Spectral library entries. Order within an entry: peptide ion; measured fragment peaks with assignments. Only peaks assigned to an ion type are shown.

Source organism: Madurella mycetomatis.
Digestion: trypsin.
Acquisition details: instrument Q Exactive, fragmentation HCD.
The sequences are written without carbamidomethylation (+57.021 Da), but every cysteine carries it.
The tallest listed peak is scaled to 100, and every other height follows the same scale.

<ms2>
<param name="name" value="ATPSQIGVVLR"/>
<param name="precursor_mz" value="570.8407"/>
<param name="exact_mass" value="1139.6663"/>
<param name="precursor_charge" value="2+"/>
<mz_array>145.097 157.097 157.108 158.092 167.082 173.092 175.119 185.092 185.164 213.160 216.099 256.165 270.183 271.176 288.203 295.140 313.151 369.251 370.244 386.202 387.271 398.240 426.235 476.289 484.799 486.339 526.336 543.362 582.323 656.447 767.479 784.504 853.524 854.517 871.535 950.576 968.591</mz_array>
<intensity_array>11 19 3 4 5 7 34 11 8 12 10 7 3 12 8 30 32 4 5 3 14 8 4 4 3 7 3 97 4 62 16 48 7 12 100 6 52</intensity_array>
<ion>"a2" "int(GV)" "y1-H2O" "y1-NH3" "int(PS-H2O)" "b2" "y1" "int(PS)" "int(VL-CO)" "int(VL)" "int(SQ)" "int(GVV)" "int(IGV)" "y2-NH3" "y2" "int(PSQ-H2O)" "int(PSQ)" "int(IGVV)" "y3-NH3" "int(SQIG)" "y3" "int(QIGV)" "int(PSQI)" "y9-NH3^2" "y9^2" "y4" "y5-NH3" "y5" "int(PSQIGV)" "y6" "y7-NH3" "y7" "y8-H2O" "y8-NH3" "y8" "y9-H2O" "y9"</ion>
</ms2>
Assignment confidence: 0.99

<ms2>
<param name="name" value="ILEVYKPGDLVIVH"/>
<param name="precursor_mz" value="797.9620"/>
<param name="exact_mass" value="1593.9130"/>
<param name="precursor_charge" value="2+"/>
<mz_array>156.077 199.180 227.175 255.145 270.109 342.203 356.218 368.229 383.191 455.283 482.259 595.345 618.348</mz_array>
<intensity_array>100 51 67 39 32 15 56 10 51 16 49 34 10</intensity_array>
<ion>"y1" "a2" "b2" "y2" "int(PGD)" "int(LEV)" "b3" "y3" "int(PGDL)" "b4" "int(PGDLV)" "int(PGDLVI)" "b5"</ion>
</ms2>
Assignment confidence: 0.99